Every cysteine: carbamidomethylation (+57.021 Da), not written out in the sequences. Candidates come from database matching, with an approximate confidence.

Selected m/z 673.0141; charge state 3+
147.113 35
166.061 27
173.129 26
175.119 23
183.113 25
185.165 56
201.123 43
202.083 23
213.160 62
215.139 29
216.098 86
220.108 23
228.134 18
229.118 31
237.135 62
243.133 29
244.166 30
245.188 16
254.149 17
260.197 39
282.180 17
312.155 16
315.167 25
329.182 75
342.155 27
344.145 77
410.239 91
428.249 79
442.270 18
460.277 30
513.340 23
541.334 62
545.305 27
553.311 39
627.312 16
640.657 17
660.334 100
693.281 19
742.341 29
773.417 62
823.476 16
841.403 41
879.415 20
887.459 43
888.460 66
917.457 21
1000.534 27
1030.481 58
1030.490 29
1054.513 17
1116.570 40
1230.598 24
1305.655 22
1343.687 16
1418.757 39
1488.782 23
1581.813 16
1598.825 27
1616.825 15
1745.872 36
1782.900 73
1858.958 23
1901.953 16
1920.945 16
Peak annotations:
y1 +K: 147.113
y2 +P: 244.166
y7: 823.476
y13: 1488.782
y14 +Q: 1616.825
y15 +E: 1745.872
y16 +L: 1858.958
b16^2: 887.459
y14-H2O: 1598.825
b3-H2O: 254.149
Proposed sequence: ASLEQAIHNTEISLEHPK
Confidence in the match: medium
Precursor neutral mass: 2016.020 Da

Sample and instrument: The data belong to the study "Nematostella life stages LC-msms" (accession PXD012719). The sample was prepared from Nematostella vectensis. Digest: trypsin. The experiment used Q Exactive as its mass spectrometer. Where isotope peaks gave a fragment's charge, it was converted to its singly charged m/z.